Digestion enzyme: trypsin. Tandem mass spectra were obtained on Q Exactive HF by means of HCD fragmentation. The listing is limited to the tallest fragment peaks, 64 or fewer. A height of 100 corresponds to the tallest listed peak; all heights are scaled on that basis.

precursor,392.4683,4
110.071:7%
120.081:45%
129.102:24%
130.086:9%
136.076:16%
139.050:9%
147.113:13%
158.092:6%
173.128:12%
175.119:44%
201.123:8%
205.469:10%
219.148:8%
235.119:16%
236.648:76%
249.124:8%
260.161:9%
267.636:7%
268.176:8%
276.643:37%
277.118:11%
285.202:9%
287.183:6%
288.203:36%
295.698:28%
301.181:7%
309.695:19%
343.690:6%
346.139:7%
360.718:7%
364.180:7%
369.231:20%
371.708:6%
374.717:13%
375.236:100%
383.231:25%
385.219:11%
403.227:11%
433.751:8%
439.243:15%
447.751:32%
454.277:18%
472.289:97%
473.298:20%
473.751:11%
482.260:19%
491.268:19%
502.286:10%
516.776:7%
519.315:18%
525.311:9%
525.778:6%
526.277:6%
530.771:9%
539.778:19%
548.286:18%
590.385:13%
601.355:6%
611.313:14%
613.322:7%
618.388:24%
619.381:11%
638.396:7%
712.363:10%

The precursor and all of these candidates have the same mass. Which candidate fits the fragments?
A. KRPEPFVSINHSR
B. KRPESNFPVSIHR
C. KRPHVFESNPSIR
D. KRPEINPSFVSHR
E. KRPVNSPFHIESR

Chosen: C (KRPHVFESNPSIR). How many b and y ions match? 2 for A, 3 for B, 14 for C, 2 for D and 2 for E.

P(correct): 99%
Assigned peaks: H immonium (110.071); F immonium (120.081); y1-17 (158.092); internal SI-28 (173.128); y1 (175.119); internal SI (201.123); internal PH (235.119); y4^2+ (236.648); internal FE-28 (249.124); b4^2+ (260.161); b2-17 (268.176); internal FE (277.118); b2 (285.202); y2 (288.203); b5-17^2+ (301.181); b5^2+ (309.695); b6-17^2+ (374.717); y3 (375.236); b6^2+ (383.231); b7-17^2+ (439.243); b7^2+ (447.751); y4-18 (454.277); y4 (472.289); b8-18^2+ (482.260); b8^2+ (491.268); b4-17 (502.286); b4 (519.315); b9-17^2+ (539.778); b9^2+ (548.286); a5 (590.385); b5-17 (601.355); b5 (618.388)